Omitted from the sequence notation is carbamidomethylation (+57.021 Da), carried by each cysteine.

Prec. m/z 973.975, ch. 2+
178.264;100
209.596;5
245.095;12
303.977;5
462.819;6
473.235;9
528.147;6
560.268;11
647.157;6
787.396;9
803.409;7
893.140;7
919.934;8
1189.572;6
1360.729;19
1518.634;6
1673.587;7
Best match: VVAEGFDSANGINISPDNK [about even, 60%]
Neutral mass: 1945.935 Da
Fragment ions:
473.24	y4
560.27	y5
787.40	y7

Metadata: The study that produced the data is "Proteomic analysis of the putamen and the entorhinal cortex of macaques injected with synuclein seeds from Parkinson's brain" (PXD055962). Sample details: organism: Papio (baboon). Protein cleavage by trypsin. The spectra come from Orbitrap Fusion Lumos, and fragmentation was by HCD.